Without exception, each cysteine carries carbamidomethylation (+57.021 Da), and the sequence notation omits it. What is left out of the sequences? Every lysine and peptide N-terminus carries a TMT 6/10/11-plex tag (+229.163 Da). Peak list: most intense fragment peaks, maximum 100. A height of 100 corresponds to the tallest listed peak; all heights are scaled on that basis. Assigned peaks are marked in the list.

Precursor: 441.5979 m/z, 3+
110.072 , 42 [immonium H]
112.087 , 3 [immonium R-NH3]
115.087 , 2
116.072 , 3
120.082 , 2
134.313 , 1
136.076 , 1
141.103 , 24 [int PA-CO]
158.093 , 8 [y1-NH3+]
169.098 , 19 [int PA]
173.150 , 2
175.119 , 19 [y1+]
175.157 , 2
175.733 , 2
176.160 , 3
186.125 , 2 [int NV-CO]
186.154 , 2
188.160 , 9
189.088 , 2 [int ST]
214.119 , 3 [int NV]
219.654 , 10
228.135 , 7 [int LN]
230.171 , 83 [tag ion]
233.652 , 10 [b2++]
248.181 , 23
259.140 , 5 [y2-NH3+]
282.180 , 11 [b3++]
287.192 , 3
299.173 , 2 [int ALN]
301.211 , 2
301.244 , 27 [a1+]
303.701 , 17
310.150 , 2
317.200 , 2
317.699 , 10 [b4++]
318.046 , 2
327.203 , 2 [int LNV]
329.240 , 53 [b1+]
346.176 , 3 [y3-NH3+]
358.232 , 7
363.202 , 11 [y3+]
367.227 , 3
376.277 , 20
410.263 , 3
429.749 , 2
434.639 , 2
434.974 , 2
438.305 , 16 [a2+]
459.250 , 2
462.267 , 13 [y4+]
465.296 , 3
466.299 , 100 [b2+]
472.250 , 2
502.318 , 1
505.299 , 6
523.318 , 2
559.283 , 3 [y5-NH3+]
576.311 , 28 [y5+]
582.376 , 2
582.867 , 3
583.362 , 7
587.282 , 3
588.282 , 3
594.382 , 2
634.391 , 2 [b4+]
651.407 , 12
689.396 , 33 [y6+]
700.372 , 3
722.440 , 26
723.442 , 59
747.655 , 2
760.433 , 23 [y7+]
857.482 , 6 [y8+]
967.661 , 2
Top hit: VHPALNVSTR
P(correct): 0.99
Alternative assignments: nothing close
Mass error: +3.7 ppm
Share of listed intensity explained: 68%
Bonds covered: 8 of 9
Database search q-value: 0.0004
Species: Homo sapiens
Precursor neutral mass: 1321.772 Da
Stretches of unproven order: S8-T9

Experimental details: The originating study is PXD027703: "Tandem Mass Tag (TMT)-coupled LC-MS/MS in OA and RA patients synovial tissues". This one is from Homo sapiens. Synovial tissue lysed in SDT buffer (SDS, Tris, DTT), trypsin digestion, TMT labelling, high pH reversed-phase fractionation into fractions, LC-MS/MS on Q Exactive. Experimental condition: run type: fraction series; material: synovial tissue; mixed groups: rheumatoid arthritis pools and osteoarthritis pools; extract: high pH reversed-phase peptide fraction. Proteins were digested with trypsin. Acquisition: HCD on Q Exactive.